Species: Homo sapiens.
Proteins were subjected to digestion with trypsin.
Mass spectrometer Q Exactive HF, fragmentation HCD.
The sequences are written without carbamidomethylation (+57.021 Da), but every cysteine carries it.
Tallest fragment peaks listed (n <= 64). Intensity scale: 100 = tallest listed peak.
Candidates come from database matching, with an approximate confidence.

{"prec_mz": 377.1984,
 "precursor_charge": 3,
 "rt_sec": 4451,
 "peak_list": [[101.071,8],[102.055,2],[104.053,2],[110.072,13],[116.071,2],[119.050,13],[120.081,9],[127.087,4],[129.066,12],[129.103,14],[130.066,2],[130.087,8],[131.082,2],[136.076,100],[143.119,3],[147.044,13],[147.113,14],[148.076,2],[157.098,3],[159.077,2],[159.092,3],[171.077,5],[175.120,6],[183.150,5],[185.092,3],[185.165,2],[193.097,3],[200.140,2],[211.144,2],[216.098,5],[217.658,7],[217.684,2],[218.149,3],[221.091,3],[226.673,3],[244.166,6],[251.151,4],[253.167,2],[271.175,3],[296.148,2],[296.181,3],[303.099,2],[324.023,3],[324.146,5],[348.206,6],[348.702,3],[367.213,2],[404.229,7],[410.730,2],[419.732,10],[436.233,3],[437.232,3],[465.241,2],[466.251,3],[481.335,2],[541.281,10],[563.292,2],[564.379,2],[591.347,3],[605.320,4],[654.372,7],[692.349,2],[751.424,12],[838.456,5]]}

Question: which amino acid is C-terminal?
Lysine [K].

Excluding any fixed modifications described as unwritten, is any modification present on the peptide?
No reportable modification.

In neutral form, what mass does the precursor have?
1128.573 Da, the result of (m/z minus 1.00728) times 3.

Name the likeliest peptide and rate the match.
1. YGASPLHWAK | 99%

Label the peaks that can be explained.
136.08 → imm(Y)
129.10 → y1-18
147.11 → y1
110.07 → imm(H)
129.07 → GA internal
751.42 → y6
419.73 → y7^2
101.07 → GA-28 internal
130.09 → y1-17
404.23 → y3
654.37 → y5
348.21 → PLH internal
324.15 → HW internal
838.46 → y7
183.15 → PL-28 internal
216.10 → GAS internal
251.15 → LH internal
605.32 → PLHWA internal
437.23 → LHW internal
157.10 → SP-28 internal
159.09 → imm(W)
221.09 → b2
218.15 → y2
193.10 → a2
185.09 → SP internal
200.14 → y2-18
131.08 → AS-28 internal
211.14 → PL internal
296.15 → HW-28 internal
159.08 → AS internal
410.73 → y7-18^2